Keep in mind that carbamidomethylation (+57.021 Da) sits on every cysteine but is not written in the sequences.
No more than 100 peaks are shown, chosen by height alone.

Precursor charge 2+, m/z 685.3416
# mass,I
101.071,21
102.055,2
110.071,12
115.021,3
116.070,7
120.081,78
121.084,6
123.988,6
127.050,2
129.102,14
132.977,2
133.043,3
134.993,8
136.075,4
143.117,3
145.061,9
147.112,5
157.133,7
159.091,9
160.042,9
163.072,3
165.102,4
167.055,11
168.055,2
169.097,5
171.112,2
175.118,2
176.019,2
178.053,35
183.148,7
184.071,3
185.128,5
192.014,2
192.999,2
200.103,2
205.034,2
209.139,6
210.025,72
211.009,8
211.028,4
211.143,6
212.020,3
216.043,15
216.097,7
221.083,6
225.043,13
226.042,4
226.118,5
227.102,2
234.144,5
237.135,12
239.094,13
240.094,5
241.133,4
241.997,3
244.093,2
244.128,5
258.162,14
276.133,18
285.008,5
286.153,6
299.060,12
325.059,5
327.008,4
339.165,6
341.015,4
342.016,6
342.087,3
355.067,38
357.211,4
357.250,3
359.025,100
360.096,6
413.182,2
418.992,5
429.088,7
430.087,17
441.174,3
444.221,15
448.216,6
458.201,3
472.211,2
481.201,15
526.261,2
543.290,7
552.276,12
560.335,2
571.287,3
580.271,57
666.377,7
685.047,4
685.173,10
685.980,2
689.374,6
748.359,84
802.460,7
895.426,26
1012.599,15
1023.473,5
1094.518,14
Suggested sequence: HVEDVPAFQALGS (confidence 99%)
Modified residues: none; Chemical formula: C61H92N16O20; Monoisotopic mass: 1368.6674 Da; Precursor mass error: +0.9 ppm; Intensity explained: 36%; Bond coverage: 9 of 12; Taxon: Homo sapiens
Assignments: 163.072 (y2 +GS); 237.135 (b2 +HV); 481.201 (b4 +ED); 580.271 (b5 +V); 339.165 (b6 2+ +P); 748.359 (b7 +A); 895.426 (b8 +F); 448.216 (b8 2+); 1023.473 (b9 +Q); 1094.518 (b10 +A); 145.061 (y2-H2O); 209.139 (a2); 552.276 (a5); 444.221 (internal PAFQ); 101.071 (Q immonium); 102.055 (E immonium); 110.071 (H immonium); 120.081 (F immonium); 121.084 (F immonium iso1)

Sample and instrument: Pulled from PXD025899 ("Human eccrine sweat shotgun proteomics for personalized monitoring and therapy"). The sample is from Homo sapiens. Sample details: material: eccrine sweat; clinical group: healthy. Digest: trypsin. Source instrument: Q Exactive Plus. Fragment m/z values are singly charged equivalents where a charge could be assigned, and as recorded otherwise.